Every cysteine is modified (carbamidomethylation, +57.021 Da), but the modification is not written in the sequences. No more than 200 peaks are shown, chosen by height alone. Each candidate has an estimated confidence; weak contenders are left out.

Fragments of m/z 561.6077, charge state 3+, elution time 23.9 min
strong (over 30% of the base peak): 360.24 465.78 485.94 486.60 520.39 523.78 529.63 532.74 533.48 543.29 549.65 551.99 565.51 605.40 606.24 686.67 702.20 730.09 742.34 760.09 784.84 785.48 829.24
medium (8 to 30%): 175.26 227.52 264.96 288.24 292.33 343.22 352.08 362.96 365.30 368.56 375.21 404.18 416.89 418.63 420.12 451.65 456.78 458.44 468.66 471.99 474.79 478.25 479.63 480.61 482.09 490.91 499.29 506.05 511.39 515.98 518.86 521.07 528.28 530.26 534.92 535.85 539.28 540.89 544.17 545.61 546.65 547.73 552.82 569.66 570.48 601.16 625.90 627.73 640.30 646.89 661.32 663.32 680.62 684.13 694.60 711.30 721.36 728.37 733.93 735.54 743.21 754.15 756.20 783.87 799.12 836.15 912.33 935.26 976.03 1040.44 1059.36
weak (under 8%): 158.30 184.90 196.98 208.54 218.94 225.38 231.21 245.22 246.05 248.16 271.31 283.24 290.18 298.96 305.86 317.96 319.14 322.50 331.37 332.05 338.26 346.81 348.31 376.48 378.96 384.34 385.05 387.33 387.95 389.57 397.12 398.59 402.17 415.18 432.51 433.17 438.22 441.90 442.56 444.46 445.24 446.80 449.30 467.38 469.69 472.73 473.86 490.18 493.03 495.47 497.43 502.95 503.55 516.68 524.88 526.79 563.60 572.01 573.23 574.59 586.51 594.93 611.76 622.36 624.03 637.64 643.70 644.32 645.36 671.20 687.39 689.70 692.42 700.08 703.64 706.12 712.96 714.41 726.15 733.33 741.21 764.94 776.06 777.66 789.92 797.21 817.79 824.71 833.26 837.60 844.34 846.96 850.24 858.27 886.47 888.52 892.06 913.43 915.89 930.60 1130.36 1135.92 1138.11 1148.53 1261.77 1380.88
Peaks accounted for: 404.18 y3 +QEK | 418.63 y7^2+ | 935.26 y8 +V | 468.66 y8^2+ | 532.74 y9^2+ +E | 518.86 y13^3+ | 474.79 b8^2+ | 539.28 b9^2+ +E | 1148.53 b10 +A | 640.30 b11^2+ +M | 465.78 b8-H2O^2+ | 760.09 b13-H2O^2+
Possible identities:
1) EIGRYEVTEAMQEK - 95%
PTMs: none
Chemical formula: C71H115N19O26S
Precursor error: +1.9 ppm
Share of listed intensity explained: 11%
Cleavages seen: 8 of 13
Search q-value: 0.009
Source protein: Threonine synthase (C8U37_11926, A0A2T5IDU3)
Protein positions: 352-365
Species: Trichococcus patagoniensis
Precursor neutral mass: 1681.801 Da
Order taken from the database: I2-Y5, Q12-K14

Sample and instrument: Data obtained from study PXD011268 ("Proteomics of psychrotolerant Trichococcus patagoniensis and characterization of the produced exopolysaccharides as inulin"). Biological source: Trichococcus patagoniensis. Conditions of this sample: strain: DSM 18806T; material: cells; treatment: growth at 30 °C; extract: French press lysate, in-gel tryptic digest; fraction: gel slice b. Cleavage enzyme: trypsin. Acquisition details: instrument LTQ Orbitrap, fragmentation CID. Fragment tolerance: 0.5 m/z.